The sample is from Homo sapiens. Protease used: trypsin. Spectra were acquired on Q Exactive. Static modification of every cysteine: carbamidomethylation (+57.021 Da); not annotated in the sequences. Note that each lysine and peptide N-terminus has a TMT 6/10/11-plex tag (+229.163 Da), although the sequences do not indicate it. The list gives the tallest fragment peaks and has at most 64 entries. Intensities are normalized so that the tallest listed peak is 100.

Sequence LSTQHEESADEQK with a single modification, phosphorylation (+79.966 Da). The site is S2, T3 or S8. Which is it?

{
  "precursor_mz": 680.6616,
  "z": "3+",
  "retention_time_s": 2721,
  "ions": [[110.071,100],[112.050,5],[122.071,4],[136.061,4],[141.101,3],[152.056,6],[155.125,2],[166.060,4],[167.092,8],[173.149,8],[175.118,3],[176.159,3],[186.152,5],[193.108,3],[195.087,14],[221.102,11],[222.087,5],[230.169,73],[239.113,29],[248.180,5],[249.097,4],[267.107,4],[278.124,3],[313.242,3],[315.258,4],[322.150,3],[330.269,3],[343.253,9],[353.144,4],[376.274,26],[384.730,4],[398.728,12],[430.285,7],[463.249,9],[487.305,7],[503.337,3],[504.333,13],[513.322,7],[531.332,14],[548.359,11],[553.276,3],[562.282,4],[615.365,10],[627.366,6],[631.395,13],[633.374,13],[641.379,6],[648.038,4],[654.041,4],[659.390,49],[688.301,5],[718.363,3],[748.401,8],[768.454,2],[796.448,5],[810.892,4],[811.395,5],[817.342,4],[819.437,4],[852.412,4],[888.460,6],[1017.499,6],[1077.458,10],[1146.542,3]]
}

Site: S8. Peptide: LSTQHEES[+79.9663]ADEQK. Ion evidence (b5++ at 398.728, b3 at 531.332 and b4 at 659.390) fits S8, not T3. The ions b5++ at 398.728, b3 at 531.332 and b4 at 659.390 fit S8 and not S2.

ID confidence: 0.99
Peaks accounted for:
376.274: y1
504.333: y2
633.374: y3
748.401: y4
819.437: y5
343.253: b1
430.285: b2
531.332: b3
659.390: b4
796.448: b5
398.728: b5++
463.249: b6++
487.305: y2-NH3
615.365: y3-H2O
888.460: y6-H3PO4
1017.499: y7-H3PO4
1146.542: y8-H3PO4
513.322: b3-H2O
641.379: b4-H2O
562.282: b8-H3PO4++
315.258: a1
503.337: a3
631.395: a4
768.454: a5
239.113: int HE-CO
249.097: int HE-H2O
267.107: int HE
110.071: H immonium
230.169: tag ion